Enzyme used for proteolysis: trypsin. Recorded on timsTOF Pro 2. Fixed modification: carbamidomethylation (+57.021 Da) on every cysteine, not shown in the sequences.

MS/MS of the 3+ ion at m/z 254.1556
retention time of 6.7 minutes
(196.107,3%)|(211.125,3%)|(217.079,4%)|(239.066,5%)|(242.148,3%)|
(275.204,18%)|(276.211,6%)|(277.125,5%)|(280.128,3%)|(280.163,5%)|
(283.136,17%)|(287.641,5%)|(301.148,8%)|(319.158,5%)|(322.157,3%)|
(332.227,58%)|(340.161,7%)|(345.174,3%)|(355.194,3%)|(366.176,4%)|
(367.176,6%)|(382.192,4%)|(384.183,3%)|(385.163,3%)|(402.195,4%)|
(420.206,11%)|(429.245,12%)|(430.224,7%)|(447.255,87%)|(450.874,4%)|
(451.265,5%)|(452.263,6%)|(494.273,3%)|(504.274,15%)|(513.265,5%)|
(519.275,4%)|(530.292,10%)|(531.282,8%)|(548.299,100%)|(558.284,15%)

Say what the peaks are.
- y_2 +KK, 275.204
- y_3 +G, 332.227
- y_4 +D, 447.255
- y_5 +T, 548.299
- y_4-H2O, 429.245
- y_4-NH3, 430.224
- y_5-H2O, 530.292
- y_5-NH3, 531.282
- int. DGK, 301.148
- int. TDGK, 402.195

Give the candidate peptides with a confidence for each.
LVTDGKK 98%

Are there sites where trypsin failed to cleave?
Missed sites: 1, after K6.

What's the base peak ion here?
Peak at m/z 548.299, assigned y_5: the last 5 residues (TDGKK), charge 1+.

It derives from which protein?
Major capsid protein (14, Q9B0A7), residues 168 to 174.